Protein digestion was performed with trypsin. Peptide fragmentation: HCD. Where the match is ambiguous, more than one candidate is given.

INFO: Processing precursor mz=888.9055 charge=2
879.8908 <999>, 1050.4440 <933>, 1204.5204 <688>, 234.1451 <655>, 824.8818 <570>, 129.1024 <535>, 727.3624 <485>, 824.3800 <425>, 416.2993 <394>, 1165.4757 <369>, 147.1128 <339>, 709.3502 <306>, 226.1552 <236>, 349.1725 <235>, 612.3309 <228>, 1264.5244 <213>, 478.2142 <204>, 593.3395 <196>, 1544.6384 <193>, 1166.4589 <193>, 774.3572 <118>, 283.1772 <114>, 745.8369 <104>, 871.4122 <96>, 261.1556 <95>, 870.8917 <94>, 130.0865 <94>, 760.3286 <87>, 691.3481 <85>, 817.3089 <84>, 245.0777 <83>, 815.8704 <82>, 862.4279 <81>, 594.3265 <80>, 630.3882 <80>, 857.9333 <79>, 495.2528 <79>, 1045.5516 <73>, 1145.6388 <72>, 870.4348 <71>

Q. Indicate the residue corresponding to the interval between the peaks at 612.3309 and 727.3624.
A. The spacing of 115.0315 matches aspartate (D), whose residue mass is 115.0269.

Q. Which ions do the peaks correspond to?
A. 147.1128: y1, 234.1451: y2, 349.1725: y3, 478.2142: y4, 1050.4440: y9, 1165.4757: y10, 824.3800: y15^2, 612.3309: b6, 727.3624: b7, 129.1024: y1-H2O, 130.0865: y1-NH3, 815.8704: y15-NH3^2, 495.2528: b5-H2O, 594.3265: b6-H2O, 709.3502: b7-H2O, 879.8908: precursor-H2O^2, 226.1552: int PK, 245.0777: int ED, 283.1772: int GPK, 824.8818: y15^2+i

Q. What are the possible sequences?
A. ETGPKVDPEC(+57.02)SVEDSK
Probability: 0.99

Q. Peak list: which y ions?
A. y1, y2, y3, y4, y9, y10 and y15.

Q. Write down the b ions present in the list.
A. b6 and b7.